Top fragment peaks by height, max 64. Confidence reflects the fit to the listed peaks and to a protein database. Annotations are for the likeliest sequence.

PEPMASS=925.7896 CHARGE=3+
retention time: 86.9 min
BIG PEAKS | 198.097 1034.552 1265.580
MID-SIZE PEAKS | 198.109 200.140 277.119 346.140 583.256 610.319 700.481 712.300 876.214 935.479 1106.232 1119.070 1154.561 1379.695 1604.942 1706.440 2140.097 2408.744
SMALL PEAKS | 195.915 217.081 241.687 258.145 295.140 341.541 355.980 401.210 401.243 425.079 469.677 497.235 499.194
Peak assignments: 583.256 = y4, 712.300 = y5 +E, 1265.580 = y10, 610.319 = b7, 935.479 = b10 +PVE, 1034.552 = b11 +V, 258.145 = y2-H2O, 1379.695 = b14-H2O, 217.081 = int ES, 277.119 = int FE
Putative peptide: LGPGGLDPVEVFESLPTNLQEC[Carbamidomethyl]FEK [90%]
Modified residues: carbamidomethylation on C22 | Precursor error: -0.1 ppm | Cleavages seen: 6 of 24 | Organism: Schistosoma mansoni

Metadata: Organism: Schistosoma mansoni. Sample conditions: material: esophageal fragment; time: adult, 45 days after mouse infection. The enzyme used for digestion was trypsin.